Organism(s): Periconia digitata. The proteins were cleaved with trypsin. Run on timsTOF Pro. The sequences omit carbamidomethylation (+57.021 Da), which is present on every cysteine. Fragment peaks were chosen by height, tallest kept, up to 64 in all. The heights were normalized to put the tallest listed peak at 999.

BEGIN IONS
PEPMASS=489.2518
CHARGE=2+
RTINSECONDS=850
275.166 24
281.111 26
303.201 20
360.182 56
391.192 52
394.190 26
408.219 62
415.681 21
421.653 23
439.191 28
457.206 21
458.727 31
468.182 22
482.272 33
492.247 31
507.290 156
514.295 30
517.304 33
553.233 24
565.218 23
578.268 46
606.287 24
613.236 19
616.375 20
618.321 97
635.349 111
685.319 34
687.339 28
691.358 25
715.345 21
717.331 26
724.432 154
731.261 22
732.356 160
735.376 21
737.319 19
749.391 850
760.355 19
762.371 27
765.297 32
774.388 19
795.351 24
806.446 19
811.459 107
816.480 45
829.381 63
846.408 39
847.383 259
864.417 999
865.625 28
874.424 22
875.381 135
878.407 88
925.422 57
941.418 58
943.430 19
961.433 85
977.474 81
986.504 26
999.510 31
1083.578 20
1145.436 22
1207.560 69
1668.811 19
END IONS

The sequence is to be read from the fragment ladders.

The 2+ precursor at m/z 489.2518 corresponds to a neutral mass of 976.489 Da.

y ions, from the C-terminus, starting at water plus a proton (19.018):
y(n) 408.219: +389.201 = an unresolved gap
y(n) 507.290: +99.071 = V
y(n) 635.349: +128.059 = Q
y(n) 749.391: +114.042 = N
y(n) 864.417: +115.026 = D
Delta (MH+ - last y): 113.08 = L/I

So far the sequence reads LDNQV(389.201 Da), with masses in place of the unread parts. L is written for L/I.

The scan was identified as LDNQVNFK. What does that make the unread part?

389.201 Da is NFK, whose residues add up to 389.206.
Whole peptide: calculated 976.498 Da, measured 976.489.

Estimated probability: 0.99
Peak labels: y3 at 408.22 | y4 at 507.29 | y5 at 635.35 | y6 at 749.39 | y7 at 864.42 | y3-NH3 at 391.19 | y5-NH3 at 618.32 | y7-H2O at 846.41 | y7-NH3 at 847.38